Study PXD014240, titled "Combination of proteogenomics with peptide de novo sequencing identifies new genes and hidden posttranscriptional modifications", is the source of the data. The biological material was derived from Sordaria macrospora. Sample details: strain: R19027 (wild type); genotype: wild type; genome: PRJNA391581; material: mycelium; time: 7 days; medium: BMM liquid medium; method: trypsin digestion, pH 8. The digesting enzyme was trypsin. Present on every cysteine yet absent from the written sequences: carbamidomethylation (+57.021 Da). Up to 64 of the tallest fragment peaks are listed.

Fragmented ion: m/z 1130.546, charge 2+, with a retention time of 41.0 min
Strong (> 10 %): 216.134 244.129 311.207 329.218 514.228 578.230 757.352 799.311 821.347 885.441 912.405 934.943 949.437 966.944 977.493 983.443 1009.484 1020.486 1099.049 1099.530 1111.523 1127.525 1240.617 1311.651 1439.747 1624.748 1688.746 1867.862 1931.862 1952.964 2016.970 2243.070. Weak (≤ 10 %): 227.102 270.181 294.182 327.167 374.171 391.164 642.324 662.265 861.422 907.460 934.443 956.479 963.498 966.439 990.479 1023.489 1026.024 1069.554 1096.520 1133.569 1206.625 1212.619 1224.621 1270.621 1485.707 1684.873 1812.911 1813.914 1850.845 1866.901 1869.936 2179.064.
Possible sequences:
1. SKLPFCQEHLAKPFEGM[+15.9949]PQ (99%)
Bonds covered: 11 of 18
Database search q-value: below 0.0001
Taxon: Sordaria macrospora
Residues the ladder does not order: S1-K2, P4-Q7, P13-E15, P18-Q19
Fragment ions:
- 244.129: y2
- 391.164: y3
- 821.347: y7
- 949.437: y8
- 1020.486: y9
- 1133.569: y10
- 1270.621: y11
- 1931.862: y16
- 966.439: y16++
- 216.134: b2
- 329.218: b3
- 861.422: b7
- 990.479: b8
- 1127.525: b9
- 1240.617: b10
- 1311.651: b11
- 1439.747: b12
- 1812.911: b15
- 1869.936: b16
- 2016.970: b17
- 227.102: y2-NH3
- 327.167: y3-CH4SO
- 757.352: y7-CH4SO
- 885.441: y8-CH4SO
- 956.479: y9-CH4SO
- 1206.625: y11-CH4SO
- 934.443: y16-CH4SO++
- 311.207: b3-H2O
- 1952.964: b17-CH4SO
- 1099.530: a9
- 1212.619: a10
- 374.171: int PFE
- 578.230: int PFEGM[+15.9949]